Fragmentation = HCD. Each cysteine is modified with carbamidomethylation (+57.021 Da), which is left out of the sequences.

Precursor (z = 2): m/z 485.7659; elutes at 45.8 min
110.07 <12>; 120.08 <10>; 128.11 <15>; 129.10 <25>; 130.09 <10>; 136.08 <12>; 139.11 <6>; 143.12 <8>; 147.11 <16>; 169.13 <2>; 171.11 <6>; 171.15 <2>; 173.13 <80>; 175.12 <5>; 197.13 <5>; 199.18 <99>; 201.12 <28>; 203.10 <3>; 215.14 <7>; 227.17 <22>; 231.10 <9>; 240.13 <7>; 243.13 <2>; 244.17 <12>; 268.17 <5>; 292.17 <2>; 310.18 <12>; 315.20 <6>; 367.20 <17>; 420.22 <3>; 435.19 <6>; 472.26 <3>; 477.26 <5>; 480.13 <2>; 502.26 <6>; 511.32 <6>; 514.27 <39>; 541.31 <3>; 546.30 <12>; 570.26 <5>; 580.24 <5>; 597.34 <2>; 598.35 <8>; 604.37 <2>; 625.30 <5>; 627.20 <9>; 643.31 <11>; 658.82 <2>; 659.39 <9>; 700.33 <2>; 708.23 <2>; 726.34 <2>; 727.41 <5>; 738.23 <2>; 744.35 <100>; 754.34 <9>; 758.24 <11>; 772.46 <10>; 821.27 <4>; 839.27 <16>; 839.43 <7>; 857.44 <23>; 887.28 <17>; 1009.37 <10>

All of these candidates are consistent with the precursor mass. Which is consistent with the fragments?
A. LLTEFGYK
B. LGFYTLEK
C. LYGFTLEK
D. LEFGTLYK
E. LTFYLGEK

Choose A, LLTEFGYK. Matched b and y ions stand at 8 for A, 3 for B, 2 for C, 4 for D and 3 for E.

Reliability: almost certain
Peaks accounted for: y1 = 147.11 | y2 = 310.18 | y3 = 367.20 | y4 = 514.27 | y5 = 643.31 | y6 = 744.35 | y7 = 857.44 | b2 = 227.17 | y1-18 = 129.10 | y1-17 = 130.09 | y2-18 = 292.17 | y5-18 = 625.30 | y6-18 = 726.34 | y7-18 = 839.43 | y7-18^2 = 420.22 | a2 = 199.18 | internal-LT-18 = 197.13 | internal-TE-28 = 203.10 | internal-LT = 215.14 | internal-TE = 231.10 | internal-TEFG = 435.19 | imm(F) = 120.08 | imm(Y) = 136.08